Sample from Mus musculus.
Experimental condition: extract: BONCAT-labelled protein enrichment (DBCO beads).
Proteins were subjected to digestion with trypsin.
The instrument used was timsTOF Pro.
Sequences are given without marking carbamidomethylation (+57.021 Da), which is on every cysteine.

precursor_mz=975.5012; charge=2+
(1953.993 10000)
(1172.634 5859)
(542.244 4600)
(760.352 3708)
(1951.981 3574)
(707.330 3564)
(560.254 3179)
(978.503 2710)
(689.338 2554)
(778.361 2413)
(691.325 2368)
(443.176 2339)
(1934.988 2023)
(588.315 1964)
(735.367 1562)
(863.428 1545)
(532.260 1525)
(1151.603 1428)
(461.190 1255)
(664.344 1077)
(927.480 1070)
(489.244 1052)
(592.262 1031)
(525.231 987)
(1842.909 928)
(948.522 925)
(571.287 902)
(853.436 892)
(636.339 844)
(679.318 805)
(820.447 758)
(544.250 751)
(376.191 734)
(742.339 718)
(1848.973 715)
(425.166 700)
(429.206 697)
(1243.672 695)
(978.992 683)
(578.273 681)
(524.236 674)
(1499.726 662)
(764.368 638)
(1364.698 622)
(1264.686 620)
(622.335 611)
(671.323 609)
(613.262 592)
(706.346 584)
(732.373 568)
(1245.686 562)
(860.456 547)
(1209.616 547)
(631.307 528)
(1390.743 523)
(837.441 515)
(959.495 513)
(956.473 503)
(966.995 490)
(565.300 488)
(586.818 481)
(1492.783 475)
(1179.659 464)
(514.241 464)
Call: ETETVFAPVIQAGM(+15.99)EALK
Posterior probability: 0.90
Other contenders: n/a
Modifications: oxidation on M14 | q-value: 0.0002 | Taxon: Mus musculus | Precursor neutral mass: 1948.988 Da | Order not fixed by the main ion series: E1-T2, E3-T4, P8-I10, G13-K18
Assigned peaks:
(1953.993 10000) = ?
(1172.634 5859) = y11
(542.244 4600) = b5-H2O
(760.352 3708) = b7-H2O
(1951.981 3574) = ?
(707.330 3564) = b6
(560.254 3179) = b5
(978.503 2710) = ?
(689.338 2554) = ?
(778.361 2413) = b7
(691.325 2368) = ?
(443.176 2339) = b4-H2O
(1934.988 2023) = ?
(588.315 1964) = ?
(735.367 1562) = y7
(863.428 1545) = y8
(532.260 1525) = a5
(1151.603 1428) = ?
(461.190 1255) = b4
(664.344 1077) = y6
(927.480 1070) = ?
(489.244 1052) = ?
(592.262 1031) = ?
(525.231 987) = ?
(1842.909 928) = ?
(948.522 925) = ?
(571.287 902) = ?
(853.436 892) = ?
(636.339 844) = ?
(679.318 805) = ?
(820.447 758) = ?
(544.250 751) = ?
(376.191 734) = ?
(742.339 718) = ?
(1848.973 715) = ?
(425.166 700) = ?
(429.206 697) = ?
(1243.672 695) = y12
(978.992 683) = ?
(578.273 681) = ?
(524.236 674) = ?
(1499.726 662) = ?
(764.368 638) = ?
(1364.698 622) = ?
(1264.686 620) = ?
(622.335 611) = y12++
(671.323 609) = ?
(613.262 592) = ?
(706.346 584) = ?
(732.373 568) = ?
(1245.686 562) = ?
(860.456 547) = y16++
(1209.616 547) = ?
(631.307 528) = ?
(1390.743 523) = y13
(837.441 515) = ?
(959.495 513) = y9-NH3
(956.473 503) = b9-H2O
(966.995 490) = precursor-NH3++
(565.300 488) = ?
(586.818 481) = y11++
(1492.783 475) = ?
(1179.659 464) = ?
(514.241 464) = ?